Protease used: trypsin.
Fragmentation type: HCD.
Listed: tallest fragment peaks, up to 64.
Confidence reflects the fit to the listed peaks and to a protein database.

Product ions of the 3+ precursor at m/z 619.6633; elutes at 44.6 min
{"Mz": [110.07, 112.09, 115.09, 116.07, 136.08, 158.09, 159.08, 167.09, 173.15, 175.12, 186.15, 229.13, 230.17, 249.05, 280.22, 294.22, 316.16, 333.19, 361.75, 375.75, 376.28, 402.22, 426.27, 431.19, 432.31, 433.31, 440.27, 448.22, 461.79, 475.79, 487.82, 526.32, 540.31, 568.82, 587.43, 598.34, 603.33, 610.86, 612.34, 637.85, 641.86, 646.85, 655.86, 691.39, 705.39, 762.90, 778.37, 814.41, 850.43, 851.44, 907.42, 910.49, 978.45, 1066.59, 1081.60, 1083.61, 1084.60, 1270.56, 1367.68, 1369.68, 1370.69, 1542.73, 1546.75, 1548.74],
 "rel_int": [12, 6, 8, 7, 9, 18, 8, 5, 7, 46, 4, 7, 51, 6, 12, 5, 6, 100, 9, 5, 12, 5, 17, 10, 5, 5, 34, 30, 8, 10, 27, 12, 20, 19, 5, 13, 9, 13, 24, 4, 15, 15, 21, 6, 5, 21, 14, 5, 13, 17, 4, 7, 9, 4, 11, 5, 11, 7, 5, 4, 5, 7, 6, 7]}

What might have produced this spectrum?
[+229.1629]-K[+229.1629]YEAEGSSVN[+0.9840]SAR
Assignment confidence: 0.99

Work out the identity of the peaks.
{"Imm-R-NH3": 112.09, "Imm-Y": 136.08, "y1-NH3": 158.09, "internal SA": 159.08, "y1": 175.12, "y2-NH3": 229.13, "intact tag": 230.17, "b1(2+)": 294.22, "y3-NH3": 316.16, "y3": 333.19, "b2(2+)": 375.75, "y4-NH3": 431.19, "b3(2+)": 440.27, "y4": 448.22, "b4(2+)": 475.79, "b5(2+)": 540.31, "b6(2+)": 568.82, "b1": 587.43, "b7-H2O(2+)": 603.33, "b7(2+)": 612.34, "b8-H2O(2+)": 646.85, "b8(2+)": 655.86, "b9(2+)": 705.39, "b10(2+)": 762.90, "y8": 778.37, "y9": 907.42, "y10": 978.45, "y12": 1270.56}

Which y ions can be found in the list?
y1, y3, y4, y8, y9, y10 and y12.

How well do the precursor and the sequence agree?
Against the calculated m/z of 619.6633, the error is 0.0 ppm.

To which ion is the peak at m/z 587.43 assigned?
m/z 587.43 is b1: the first residue (K), charge 1+.